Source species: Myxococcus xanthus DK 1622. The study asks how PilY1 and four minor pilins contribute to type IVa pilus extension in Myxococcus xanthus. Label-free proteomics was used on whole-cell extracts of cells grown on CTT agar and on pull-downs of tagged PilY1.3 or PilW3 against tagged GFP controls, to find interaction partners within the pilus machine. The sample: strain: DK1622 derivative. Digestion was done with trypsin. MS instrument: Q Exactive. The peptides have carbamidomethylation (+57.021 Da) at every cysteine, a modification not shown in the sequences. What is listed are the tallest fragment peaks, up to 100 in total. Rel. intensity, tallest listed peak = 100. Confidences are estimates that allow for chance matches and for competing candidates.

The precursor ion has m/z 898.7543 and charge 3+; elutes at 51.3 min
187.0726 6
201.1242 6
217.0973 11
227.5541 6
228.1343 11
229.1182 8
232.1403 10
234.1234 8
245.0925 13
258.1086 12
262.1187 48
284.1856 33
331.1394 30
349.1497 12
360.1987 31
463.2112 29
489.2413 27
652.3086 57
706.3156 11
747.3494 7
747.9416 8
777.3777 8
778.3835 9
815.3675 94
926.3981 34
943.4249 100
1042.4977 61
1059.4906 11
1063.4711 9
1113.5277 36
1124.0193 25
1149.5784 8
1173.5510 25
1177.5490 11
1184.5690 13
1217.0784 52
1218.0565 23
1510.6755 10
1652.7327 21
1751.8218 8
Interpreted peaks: 187.0726 = internal GE; 201.1242 = internal VE-CO; 228.1343 = internal VQ; 229.1182 = internal VE; 232.1403 = y2; 234.1234 = a2; 245.0925 = b2-NH3; 258.1086 = internal EQ; 262.1187 = b2; 331.1394 = b3-H2O; 349.1497 = b3; 360.1987 = y3; 463.2112 = y7-H2O++; 489.2413 = y4; 652.3086 = y5; 815.3675 = y6; 926.3981 = y7-NH3; 943.4249 = y7; 1042.4977 = y8; 1059.4906 = y18++; 1113.5277 = y9; 1124.0193 = y19++; 1173.5510 = y20++; 1177.5490 = b10; 1184.5690 = y10; 1217.0784 = y21++; 1510.6755 = b13; 1751.8218 = b16
Call: FNSVEEVRDTFGEAAVQYYEQGR
Reliability: 99%
PTMs: none
Molecular formula: C118H172N32O41
Theoretical neutral mass: 2693.2358 Da
Precursor mass error: +2.0 ppm
Explained intensity: 84%
Backbone bonds with an ion: 14 of 22
Protein match: TonB-dependent receptor (MXAN_4746, Q1D365)
Location: 267-289
Protein's organism: Myxococcus xanthus
Neutral mass: 2693.241 Da
Order taken from the database: F1-N2, E6-T10, F11-E13, G22-R23